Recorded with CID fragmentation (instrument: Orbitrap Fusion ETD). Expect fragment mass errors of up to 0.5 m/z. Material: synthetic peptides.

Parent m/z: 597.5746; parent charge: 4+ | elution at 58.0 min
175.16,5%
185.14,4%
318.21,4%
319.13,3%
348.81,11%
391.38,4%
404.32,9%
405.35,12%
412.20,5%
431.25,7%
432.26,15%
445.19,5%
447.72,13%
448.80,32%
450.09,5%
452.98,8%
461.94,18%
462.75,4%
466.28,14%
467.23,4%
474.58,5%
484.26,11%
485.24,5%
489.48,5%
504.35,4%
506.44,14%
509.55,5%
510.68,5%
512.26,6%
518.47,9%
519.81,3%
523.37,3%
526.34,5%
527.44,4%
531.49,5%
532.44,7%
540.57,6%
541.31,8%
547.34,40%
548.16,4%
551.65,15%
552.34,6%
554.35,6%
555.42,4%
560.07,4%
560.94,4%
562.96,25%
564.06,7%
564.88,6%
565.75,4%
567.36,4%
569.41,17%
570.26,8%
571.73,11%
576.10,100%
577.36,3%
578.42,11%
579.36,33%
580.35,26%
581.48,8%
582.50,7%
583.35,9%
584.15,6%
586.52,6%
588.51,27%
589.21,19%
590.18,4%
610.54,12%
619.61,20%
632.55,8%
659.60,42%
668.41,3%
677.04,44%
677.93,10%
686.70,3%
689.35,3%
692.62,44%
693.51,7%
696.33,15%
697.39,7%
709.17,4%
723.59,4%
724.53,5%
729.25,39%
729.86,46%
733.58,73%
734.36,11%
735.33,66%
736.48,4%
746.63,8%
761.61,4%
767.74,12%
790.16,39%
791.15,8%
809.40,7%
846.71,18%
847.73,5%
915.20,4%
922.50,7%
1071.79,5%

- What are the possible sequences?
  #1 SPQVFHLLLDLLDAENHQAVK: 99%

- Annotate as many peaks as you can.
  b2 = 185.14 | b6++ or y6++ = 348.81 | b7++ = 405.35 | b4 = 412.20 | y4 = 445.19 | y8++ = 448.80 | b8++ = 461.94 | y9++ = 506.44 | b9++ = 518.47 | b5-H2O = 541.31 | y10++ = 562.96 | b10++ = 576.10 | y16+++ or y11-H2O++ = 610.54 | y11++ = 619.61 | y17+++ = 659.60 | y12++ = 677.04 | y18+++ = 692.62 | y6 or b6 = 696.33 | y13++ = 733.58 | y19+++ = 735.33 | b13++ = 746.63 | y20+++ = 767.74 | y14++ = 790.16 | b7 = 809.40 | y15++ or b15++ = 846.71 | b8 = 922.50

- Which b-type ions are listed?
  b2, b4, b7, b8, b9, b10 and b13.